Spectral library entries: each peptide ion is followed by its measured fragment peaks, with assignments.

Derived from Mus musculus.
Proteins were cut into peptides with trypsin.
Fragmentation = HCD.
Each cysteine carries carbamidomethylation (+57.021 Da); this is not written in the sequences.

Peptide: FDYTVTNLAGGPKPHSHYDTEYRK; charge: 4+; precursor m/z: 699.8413
201.123 (732)
216.098 (1081)
216.472 (504)
216.497 (794)
217.098 (1323)
228.133 (577)
235.107 (2112) <a2>
237.122 (456)
244.164 (483)
247.106 (613)
251.102 (458)
261.155 (591)
263.102 (2928) <b2>
265.117 (813)
284.185 (9999)
285.184 (1354)
298.201 (6259)
329.180 (672) <int(TNL)>
341.218 (998)
426.165 (579) <b3>
428.283 (589)
429.290 (2153)
430.290 (2300)
466.275 (629) <y3>
473.304 (620)
485.287 (5515)
499.301 (3187)
509.200 (636) <b4-H2O>
567.363 (520)
652.655 (649) <y17+++>
681.329 (1159)
682.311 (996)
688.330 (460)
690.335 (2009)
691.351 (2421)
693.332 (488)
696.363 (989) <y5>
716.825 (591) <y11++>
718.682 (599)
724.362 (1442) <y19+++>
757.371 (880) <y20+++>
785.723 (469)
791.054 (868) <y21+++>
811.385 (858) <y6>
822.386 (510)
822.874 (487)
829.411 (1032) <y13++>
845.407 (645) <y22+++>
845.758 (1230)
846.081 (579)
857.915 (1252) <y14++>
884.093 (566) <b23+++>
886.429 (3835) <y15++>
921.946 (3985) <y16++>
927.437 (540)
974.455 (1052) <y7>
978.491 (1423) <y17++>
1035.517 (1131) <y18++>
1036.004 (894)
1077.505 (630) <y19-NH3++>
1086.033 (2038) <y19++>
1087.022 (975)
1198.536 (473) <y9>
1432.652 (747) <y11>
ID confidence: very strong

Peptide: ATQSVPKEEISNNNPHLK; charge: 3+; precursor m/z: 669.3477
145.097 (2022) <a2>
147.113 (1593) <y1>
155.082 (1929) <b2-H2O>
173.092 (2335) <b2>
175.119 (1242)
198.087 (969) <int(QS-H2O)>
216.097 (1000) <int(QS)>
217.434 (1696)
225.042 (781)
226.155 (2623) <int(PK)>
230.113 (1154) <int(TQ)>
235.118 (1140) <int(PH)>
240.098 (820)
260.196 (950) <y2>
283.140 (1495) <b3-H2O>
297.155 (1127)
299.134 (852)
338.180 (914)
355.070 (803)
355.195 (1074) <int(PKE)>
357.067 (1120)
359.029 (3186)
361.026 (3595)
370.172 (2000) <b4-H2O>
388.180 (1040) <b4>
397.257 (896) <y3>
431.085 (1047)
469.238 (1203) <b5-H2O>
484.240 (1620) <int(PKEE)>
494.309 (4683) <y4>
597.324 (2346) <int(PKEEI)>
598.319 (935)
605.299 (1280)
605.983 (918)
606.315 (2243)
608.348 (1099) <y5>
630.803 (1134)
633.325 (1399)
636.823 (1381)
651.339 (1654)
652.327 (1932)
660.342 (1658)
660.826 (1565)
684.345 (943)
722.399 (1690) <y6>
731.387 (1514)
743.371 (793)
751.386 (1232) <y13-H2O++>
751.885 (2478) <y13-NH3++>
760.396 (9999) <y13++>
809.927 (1447) <y14++>
836.439 (2480) <y7>
853.448 (2429) <y15++>
906.431 (1085) <y8-NH3>
908.967 (2081) <y16-NH3++>
909.455 (1080)
917.469 (1232) <y16++>
923.468 (5778) <y8>
925.470 (866)
970.484 (1804) <b9>
1036.560 (1514) <y9>
1165.602 (819) <y10>
1294.633 (1706) <y11>
1519.767 (864) <y13>
ID confidence: very strong